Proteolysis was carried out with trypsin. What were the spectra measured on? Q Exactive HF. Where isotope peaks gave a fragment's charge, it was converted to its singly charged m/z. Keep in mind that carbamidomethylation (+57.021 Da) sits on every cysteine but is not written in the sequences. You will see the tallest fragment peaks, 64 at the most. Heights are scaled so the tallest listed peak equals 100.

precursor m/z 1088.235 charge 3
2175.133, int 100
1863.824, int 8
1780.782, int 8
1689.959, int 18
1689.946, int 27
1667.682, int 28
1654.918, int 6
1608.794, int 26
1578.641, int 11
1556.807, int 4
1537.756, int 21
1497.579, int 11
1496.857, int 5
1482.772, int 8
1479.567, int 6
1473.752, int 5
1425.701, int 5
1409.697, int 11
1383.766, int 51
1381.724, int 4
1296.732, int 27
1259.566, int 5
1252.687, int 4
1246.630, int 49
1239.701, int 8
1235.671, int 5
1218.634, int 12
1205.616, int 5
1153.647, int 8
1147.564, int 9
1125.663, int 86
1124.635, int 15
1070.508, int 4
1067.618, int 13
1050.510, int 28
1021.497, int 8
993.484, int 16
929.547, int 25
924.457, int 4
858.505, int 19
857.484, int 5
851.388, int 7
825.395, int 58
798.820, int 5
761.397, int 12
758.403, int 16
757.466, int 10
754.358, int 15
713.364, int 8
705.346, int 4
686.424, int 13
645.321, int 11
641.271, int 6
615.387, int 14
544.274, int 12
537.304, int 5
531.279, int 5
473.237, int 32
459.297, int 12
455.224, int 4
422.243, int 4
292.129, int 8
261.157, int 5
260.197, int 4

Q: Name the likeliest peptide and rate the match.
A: ADVM[+15.9949]AHLAPAGPVYQAGTLSGNPVATAAGVAQLK
Conf.: very strong

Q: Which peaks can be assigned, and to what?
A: y2+ +LK (260.20); y4+ +AQ (459.30); y6+ +GV (615.39); y7+ +A (686.42); y8+ +A (757.47); y9+ +T (858.51); y10+ +A (929.55); y12+ +PV (1125.66); y13+ +N (1239.70); y14+ +G (1296.73); y15+ +S (1383.77); y16+ +L (1496.86); y18+ +GT (1654.92); b6+ (641.27); b7+ +L (754.36); b8+ +A (825.40); b10+ +PA (993.48); b11+ +G (1050.51); b12+ +P (1147.56); b13+ +V (1246.63); b14+ +Y (1409.70); b14++ (705.35); b15+ +Q (1537.76); b16+ +A (1608.79); b8-CH4SO+ (761.40); b15-CH4SO+ (1473.75); a13+ (1218.63); int(YQ) (292.13); int(PAGPV) (422.24)

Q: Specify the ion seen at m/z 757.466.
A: m/z 757.466 = y8+; the last 8 residues (AAGVAQLK), charge 1+.

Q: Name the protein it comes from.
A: Glutamate-1-semialdehyde 2,1-aminomutase (hemL2, A0ABY3Z3R8), residues 286 to 319.

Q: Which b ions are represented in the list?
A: b6, b7, b8, b10, b11, b12, b13, b14, b15 and b16.